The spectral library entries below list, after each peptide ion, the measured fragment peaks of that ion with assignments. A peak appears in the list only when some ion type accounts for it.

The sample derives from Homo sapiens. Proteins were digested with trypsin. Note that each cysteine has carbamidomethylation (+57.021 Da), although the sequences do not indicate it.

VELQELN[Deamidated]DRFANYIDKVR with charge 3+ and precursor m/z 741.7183
[175.119, 15] y(1)
[201.123, 32] a(2)
[229.118, 49] b(2)
[242.150, 10] int LQ
[342.202, 7] b(3)
[371.190, 6] int ELQ
[402.282, 19] y(3)
[517.309, 4] y(4)
[630.393, 3] y(5)
[690.362, 6] y(11)-NH3 2+
[747.378, 3] y(12)-H2O 2+
[793.455, 3] y(6)
[868.447, 6] y(14)-H2O 2+
[932.475, 6] y(15)-H2O 2+
[1125.597, 4] y(9)
[1281.708, 15] y(10)
[1396.732, 100] y(11)
[1494.735, 11] y(12)-NH3
[1511.759, 61] y(12)
[1606.821, 7] y(13)-H2O
[1624.842, 49] y(13)
[1736.868, 11] y(14)-NH3
[1753.885, 74] y(14)
[1864.921, 40] y(15)-NH3
[1881.942, 62] y(15)
[1978.018, 11] y(16)-NH3
[1995.028, 86] y(16)
[2106.050, 17] y(17)-H2O
[2124.071, 31] y(17)
Estimated confidence: probable